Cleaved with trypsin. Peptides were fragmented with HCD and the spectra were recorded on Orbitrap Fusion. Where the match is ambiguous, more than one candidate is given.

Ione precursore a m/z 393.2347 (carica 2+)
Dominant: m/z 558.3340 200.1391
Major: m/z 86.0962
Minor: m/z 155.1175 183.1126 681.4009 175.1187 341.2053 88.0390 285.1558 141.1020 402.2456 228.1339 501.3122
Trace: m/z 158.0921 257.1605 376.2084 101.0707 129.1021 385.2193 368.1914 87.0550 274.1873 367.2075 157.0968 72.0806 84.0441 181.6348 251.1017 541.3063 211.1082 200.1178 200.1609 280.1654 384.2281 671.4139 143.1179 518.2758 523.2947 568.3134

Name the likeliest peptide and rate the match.
NIGVQVR [0.99]

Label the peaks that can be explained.
immonium V (72.0806) | immonium Q-17 (84.0441) | immonium L/I (86.0962) | a1 (87.0550) | immonium Q (101.0707) | int GV-28 (129.1021) | int GV (157.0968) | y1-17 (158.0921) | y1 (175.1187) | a2 (200.1391) | b2-17 (211.1082) | b2 (228.1339) | a3 (257.1605) | y2 (274.1873) | b3 (285.1558) | b4 (384.2281) | y3-17 (385.2193) | y3 (402.2456) | y4 (501.3122) | y5-17 (541.3063) | y5 (558.3340) | y6 (671.4139)

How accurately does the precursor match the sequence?
The m/z calculates to 393.2350, so the error is -0.9 ppm.

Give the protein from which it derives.
Thiol protease aleurain-like (At3g45310, Q8RWQ9), residues 244 to 250; the same sequence is also encoded elsewhere (other genes: 3).

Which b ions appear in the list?
b2, b3 and b4.